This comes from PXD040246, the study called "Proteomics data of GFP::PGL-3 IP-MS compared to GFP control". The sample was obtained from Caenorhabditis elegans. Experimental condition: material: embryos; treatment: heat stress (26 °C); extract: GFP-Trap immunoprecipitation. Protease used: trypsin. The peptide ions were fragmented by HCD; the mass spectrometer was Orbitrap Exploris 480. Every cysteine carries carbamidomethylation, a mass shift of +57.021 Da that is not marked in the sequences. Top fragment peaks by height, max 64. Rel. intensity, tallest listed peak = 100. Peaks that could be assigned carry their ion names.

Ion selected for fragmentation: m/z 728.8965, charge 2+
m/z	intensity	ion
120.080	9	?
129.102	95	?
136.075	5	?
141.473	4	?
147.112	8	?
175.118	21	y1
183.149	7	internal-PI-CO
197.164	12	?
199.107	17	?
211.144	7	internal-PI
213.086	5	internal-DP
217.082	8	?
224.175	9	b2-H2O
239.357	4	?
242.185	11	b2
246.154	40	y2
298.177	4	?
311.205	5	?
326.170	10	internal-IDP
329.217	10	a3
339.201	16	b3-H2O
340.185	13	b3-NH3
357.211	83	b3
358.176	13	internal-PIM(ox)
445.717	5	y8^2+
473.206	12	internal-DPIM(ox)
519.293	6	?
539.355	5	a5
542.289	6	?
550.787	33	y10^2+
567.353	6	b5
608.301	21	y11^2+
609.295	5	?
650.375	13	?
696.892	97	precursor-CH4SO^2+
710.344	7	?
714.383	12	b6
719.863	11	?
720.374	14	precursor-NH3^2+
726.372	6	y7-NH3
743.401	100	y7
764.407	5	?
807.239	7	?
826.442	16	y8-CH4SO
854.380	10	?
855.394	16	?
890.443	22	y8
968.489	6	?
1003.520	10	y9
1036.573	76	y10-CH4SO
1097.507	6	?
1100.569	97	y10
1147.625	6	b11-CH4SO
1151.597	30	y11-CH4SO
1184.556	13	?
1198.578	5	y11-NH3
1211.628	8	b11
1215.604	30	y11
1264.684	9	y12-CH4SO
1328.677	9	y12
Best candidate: KIDPIM(ox)PGTLEAR
How sure: very high, 99%
PTMs: oxidation on M6 | Elemental formula: C63H109N17O20S | Monoisotopic mass: 1455.7756 Da | Precursor mass error: +2.0 ppm | Intensity explained: 76% | Backbone bonds with an ion: 8 of 12 | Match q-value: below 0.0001 | Protein: Zygote defective protein 9 (zyg-9, G5EEM5) | Protein positions: 1241-1253 | Taxon: Caenorhabditis elegans | Neutral mass: 1455.778 Da | Order not shown by the fragments: P7-E11